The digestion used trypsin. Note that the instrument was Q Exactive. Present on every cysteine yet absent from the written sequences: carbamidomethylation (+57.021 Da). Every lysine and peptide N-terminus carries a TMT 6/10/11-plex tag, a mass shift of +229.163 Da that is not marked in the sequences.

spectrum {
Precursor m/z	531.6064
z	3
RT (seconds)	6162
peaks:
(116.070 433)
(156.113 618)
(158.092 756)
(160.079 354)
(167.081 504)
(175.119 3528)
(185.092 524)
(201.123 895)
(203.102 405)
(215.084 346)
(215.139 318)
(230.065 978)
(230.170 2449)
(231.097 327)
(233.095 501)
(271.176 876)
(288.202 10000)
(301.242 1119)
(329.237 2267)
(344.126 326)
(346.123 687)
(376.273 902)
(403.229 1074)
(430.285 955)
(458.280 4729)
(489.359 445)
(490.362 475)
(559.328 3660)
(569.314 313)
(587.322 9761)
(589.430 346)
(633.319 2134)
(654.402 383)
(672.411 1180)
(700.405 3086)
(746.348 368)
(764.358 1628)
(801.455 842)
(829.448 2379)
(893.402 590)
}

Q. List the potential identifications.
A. {"VEELEMTEDIR": "99%"}

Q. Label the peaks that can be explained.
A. 175.119 y(1) +R, 288.202 y(2) +I, 403.229 y(3) +D, 633.319 y(5) +TE, 764.358 y(6) +M, 893.402 y(7) +E, 329.237 b(1) +V, 458.280 b(2) +E, 587.322 b(3) +E, 700.405 b(4) +L, 829.448 b(5) +E, 158.092 y(1)-NH3, 271.176 y(2)-NH3, 746.348 y(6)-H2O, 569.314 b(3)-H2O, 301.242 a(1), 430.285 a(2), 559.328 a(3), 672.411 a(4), 801.455 a(5), 203.102 internal TE-CO, 215.084 internal MT-H2O, 231.097 internal TE, 233.095 internal MT, 346.123 internal TED, 230.170 whole tag